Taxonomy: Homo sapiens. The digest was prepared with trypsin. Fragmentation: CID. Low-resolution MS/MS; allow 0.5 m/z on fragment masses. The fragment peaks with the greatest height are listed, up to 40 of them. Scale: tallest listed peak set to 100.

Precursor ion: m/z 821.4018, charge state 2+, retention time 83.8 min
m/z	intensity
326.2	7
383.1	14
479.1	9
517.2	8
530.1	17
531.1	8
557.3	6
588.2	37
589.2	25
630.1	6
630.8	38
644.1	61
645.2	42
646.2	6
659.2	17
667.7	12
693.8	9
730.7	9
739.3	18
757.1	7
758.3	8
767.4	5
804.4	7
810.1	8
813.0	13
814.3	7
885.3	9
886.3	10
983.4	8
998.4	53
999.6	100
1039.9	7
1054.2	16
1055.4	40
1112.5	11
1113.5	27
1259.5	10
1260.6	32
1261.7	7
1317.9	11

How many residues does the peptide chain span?
It has 12 residues.

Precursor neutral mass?
A neutral mass of 1640.789 Da follows from (m/z − 1.00728) × 2.

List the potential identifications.
#1 (tmt)-WTAPEAINFGC(cam)F	99%

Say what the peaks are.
{"y3": 383.1, "b2": 517.2, "y4": 530.1, "y4 isotope": 531.1, "b3": 588.2, "y5": 644.1, "y6": 757.1, "y7-H2O": 810.1, "b5": 814.3, "b6": 885.3, "b7": 998.4, "y9": 1054.2, "b8": 1112.5, "b9": 1259.5}

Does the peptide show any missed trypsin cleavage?
Zero missed sites.

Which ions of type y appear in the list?
y3, y4, y5, y6 and y9.

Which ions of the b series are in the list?
b2, b3, b5, b6, b7, b8 and b9.